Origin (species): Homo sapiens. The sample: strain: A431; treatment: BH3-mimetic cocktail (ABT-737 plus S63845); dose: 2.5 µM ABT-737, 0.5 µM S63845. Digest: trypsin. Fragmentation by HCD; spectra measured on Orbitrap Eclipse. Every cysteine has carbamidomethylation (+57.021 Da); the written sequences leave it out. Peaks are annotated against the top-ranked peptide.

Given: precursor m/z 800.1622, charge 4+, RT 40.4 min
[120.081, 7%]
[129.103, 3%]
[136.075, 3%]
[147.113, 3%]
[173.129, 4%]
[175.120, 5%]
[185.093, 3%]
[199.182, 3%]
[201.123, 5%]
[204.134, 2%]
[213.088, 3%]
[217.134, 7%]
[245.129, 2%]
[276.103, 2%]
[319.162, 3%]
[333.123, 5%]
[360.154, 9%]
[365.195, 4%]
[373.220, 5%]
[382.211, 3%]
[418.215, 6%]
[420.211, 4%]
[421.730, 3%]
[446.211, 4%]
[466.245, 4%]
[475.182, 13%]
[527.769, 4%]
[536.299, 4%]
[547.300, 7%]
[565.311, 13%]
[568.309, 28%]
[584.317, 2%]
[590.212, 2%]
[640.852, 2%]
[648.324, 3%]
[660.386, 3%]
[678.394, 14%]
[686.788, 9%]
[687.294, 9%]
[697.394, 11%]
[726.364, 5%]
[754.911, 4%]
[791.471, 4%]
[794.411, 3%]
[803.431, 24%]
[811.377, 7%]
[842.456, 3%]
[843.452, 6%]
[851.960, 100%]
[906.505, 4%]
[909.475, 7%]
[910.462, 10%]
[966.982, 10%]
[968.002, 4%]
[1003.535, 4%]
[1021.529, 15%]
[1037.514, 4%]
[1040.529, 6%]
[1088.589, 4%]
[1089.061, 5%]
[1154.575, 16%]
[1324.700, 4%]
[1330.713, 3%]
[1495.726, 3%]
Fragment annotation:
m/z 175.120: y1
m/z 373.220: y3
m/z 842.456: y7
m/z 421.730: y7++
m/z 527.769: y9++
m/z 584.317: y10++
m/z 640.852: y11++
m/z 697.394: y12++
m/z 754.911: y13++
m/z 803.431: y14++
m/z 851.960: y15++
m/z 568.309: y15+++
m/z 909.475: y16++
m/z 966.982: y17++
m/z 1040.529: y18++
m/z 1089.061: y19++
m/z 726.364: y19+++
m/z 365.195: b3
m/z 466.245: b4
m/z 565.311: b5
m/z 678.394: b6
m/z 791.471: b7
m/z 906.505: b8
m/z 1021.529: b9
m/z 1495.726: b13
m/z 1037.514: y9-NH3
m/z 843.452: y15-NH3++
m/z 547.300: b5-H2O
m/z 660.386: b6-H2O
m/z 1003.535: b9-H2O
m/z 173.129: TV-CO internal
m/z 185.093: SP internal
m/z 201.123: TV internal
m/z 213.088: DP internal
m/z 217.134: PF-CO internal
m/z 245.129: PF internal
m/z 360.154: DPF internal
m/z 475.182: DDPF internal
m/z 120.081: immonium F
Ranked matches:
  INHTVILDDPFDDPPDLLIPDRSPEPTR | 99%
Calculated monoisotopic mass: 3196.6041 Da; Cleavages seen: 20 of 27; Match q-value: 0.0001; Species: Homo sapiens; Observed mass: 3196.620 Da